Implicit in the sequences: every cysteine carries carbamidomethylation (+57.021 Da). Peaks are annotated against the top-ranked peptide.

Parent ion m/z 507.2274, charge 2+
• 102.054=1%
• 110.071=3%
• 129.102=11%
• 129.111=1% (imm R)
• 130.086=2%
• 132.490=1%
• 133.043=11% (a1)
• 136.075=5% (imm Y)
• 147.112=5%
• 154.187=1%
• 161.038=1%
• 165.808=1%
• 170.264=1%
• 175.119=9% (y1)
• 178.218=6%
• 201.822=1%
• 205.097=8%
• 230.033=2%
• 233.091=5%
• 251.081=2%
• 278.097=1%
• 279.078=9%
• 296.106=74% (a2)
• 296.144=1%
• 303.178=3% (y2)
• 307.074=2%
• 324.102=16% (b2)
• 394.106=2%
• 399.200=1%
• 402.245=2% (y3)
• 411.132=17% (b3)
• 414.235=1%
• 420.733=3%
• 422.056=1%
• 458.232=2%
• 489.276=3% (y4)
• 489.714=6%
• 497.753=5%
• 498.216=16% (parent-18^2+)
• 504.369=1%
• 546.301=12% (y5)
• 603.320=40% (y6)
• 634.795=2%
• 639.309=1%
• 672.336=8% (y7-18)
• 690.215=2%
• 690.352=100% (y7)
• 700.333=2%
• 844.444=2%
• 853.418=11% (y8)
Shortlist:
#1 CYSGGSVQR 99%
Modifications: only the fixed ones
Elemental formula: C40H64N14O15S
Intensity explained: 77%
Bond coverage: 8 of 8
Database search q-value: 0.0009
Precursor neutral mass: 1012.440 Da

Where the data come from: The sample: run type: standard; material: synthetic tryptic peptide pool. Spectra were recorded on Orbitrap Fusion ETD using HCD fragmentation. The peptides are synthetic standards.